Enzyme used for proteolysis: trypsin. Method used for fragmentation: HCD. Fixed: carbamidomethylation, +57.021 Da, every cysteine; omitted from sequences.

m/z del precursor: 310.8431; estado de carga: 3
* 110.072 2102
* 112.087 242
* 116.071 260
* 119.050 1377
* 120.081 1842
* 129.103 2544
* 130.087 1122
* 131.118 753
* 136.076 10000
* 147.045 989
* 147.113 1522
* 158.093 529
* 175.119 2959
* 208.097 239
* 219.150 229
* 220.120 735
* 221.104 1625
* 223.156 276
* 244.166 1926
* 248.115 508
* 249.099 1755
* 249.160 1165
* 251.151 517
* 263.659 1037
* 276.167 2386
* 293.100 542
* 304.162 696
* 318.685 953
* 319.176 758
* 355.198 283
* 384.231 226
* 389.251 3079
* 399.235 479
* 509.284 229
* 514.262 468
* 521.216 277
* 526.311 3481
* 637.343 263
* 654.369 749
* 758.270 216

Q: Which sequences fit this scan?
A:
* YIQHLTR: 99%

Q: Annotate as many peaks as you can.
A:
y1+ 175.119
y2+ 276.167
y3+ 389.251
y4+ 526.311
y4++ 263.659
y5+ 654.369
y6++ 384.231
y1-NH3+ 158.093
y4-NH3+ 509.284
y5-H2O++ 318.685
b5-H2O+ 637.343
b5-H2O++ 319.176
a2+ 249.160
internal-HL-CO 223.156
internal-HL 251.151
immonium H 110.072
immonium R-NH3 112.087
immonium Y 136.076

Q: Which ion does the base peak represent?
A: The ion immonium Y gives the peak at m/z 136.076; it corresponds to the immonium ion of tyrosine.